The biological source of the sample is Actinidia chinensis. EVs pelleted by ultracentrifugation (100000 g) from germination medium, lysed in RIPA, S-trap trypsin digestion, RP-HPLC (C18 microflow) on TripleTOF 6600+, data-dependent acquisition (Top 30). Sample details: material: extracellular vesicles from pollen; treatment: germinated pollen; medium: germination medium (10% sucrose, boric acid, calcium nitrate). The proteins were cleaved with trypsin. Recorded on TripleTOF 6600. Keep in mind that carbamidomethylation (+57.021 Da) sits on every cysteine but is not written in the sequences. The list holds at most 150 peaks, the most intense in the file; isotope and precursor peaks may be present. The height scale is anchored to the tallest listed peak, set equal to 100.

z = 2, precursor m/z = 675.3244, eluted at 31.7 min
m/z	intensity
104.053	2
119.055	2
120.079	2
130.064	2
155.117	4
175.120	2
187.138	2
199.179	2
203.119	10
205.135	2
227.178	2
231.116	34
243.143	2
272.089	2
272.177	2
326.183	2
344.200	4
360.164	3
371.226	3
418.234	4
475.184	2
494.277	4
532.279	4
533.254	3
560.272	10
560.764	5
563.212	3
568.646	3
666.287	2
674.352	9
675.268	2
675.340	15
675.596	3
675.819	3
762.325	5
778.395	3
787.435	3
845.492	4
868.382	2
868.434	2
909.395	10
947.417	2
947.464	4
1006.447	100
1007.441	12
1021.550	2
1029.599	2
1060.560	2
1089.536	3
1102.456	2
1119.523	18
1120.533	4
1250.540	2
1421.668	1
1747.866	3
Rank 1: VMLPFDDNPSSK, probability 0.99
Modifications: none
Elemental formula: C59H92N14O20S
Backbone bonds with an ion: 6 of 11
Organism: Actinidia chinensis
Measured neutral mass: 1348.634 Da
Order not fixed by the main ion series: V1-M2, P9-K12
What each peak is:
| m/z | ion |
|---|---|
| 104.053 | M immonium |
| 120.079 | F immonium |
| 203.119 | a2 |
| 231.116 | b2 |
| 344.200 | b3 |
| 418.234 | y4 |
| 475.184 | int PFDD |
| 532.279 | y5 |
| 560.272 | y10 2+ |
| 762.325 | y7 |
| 909.395 | y8 |
| 1006.447 | y9 |
| 1119.523 | y10 |
| 1120.533 | y10 isotope |